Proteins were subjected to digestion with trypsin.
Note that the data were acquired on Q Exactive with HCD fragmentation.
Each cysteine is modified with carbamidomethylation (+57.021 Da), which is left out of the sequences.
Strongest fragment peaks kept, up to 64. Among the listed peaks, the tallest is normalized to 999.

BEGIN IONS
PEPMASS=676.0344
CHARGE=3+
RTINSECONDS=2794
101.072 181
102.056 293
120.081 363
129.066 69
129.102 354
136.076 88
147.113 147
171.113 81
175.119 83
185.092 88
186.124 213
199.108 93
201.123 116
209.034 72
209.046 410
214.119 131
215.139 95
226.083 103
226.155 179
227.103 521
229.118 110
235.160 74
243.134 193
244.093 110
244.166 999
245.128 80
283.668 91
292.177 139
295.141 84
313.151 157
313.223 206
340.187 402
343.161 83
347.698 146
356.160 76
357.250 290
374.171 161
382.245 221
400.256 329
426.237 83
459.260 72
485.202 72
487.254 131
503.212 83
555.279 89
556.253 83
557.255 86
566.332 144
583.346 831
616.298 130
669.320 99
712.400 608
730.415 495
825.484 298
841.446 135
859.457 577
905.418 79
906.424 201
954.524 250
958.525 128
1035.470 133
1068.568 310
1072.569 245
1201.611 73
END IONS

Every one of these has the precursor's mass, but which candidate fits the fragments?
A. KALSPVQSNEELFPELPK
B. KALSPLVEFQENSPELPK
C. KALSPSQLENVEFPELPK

C - KALSPSQLENVEFPELPK. Matched b and y fragment ions: 8 for A, 7 for B and 16 for C.

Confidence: almost certain
Matched peaks: 101.072 immonium Q | 102.056 immonium E | 120.081 immonium F | 129.102 y1-H2O | 147.113 y1 | 185.092 internal SP | 186.124 internal NV-CO | 199.108 internal PE-CO | 201.123 internal LS | 214.119 internal NV | 215.139 internal LE-CO | 226.083 internal EN-H2O | 226.155 y2-H2O | 227.103 internal PE | 229.118 internal VE | 243.134 internal LE | 244.093 internal EN | 244.166 y2 | 245.128 internal FP | 283.668 b6-H2O^2 | 292.177 y5^2 | 295.141 internal PSQ-H2O | 313.151 internal PSQ | 313.223 b3 | 340.187 internal PEL | 343.161 internal ENV | 347.698 b7-H2O^2 | 356.160 internal EFP-H2O | 357.250 y3 | 374.171 internal EFP | 382.245 b4-H2O | 400.256 b4 | 426.237 internal PSQL | 487.254 internal FPEL | 503.212 internal EFPE | 555.279 internal PSQLE | 566.332 b6-H2O | 583.346 y5 | 669.320 internal PSQLEN | 712.400 b7 | 730.415 y6 | 825.484 b8 | 841.446 y7-H2O | 859.457 y7 | 954.524 b9 | 958.525 y8 | 1068.568 b10 | 1072.569 y9 | 1201.611 y10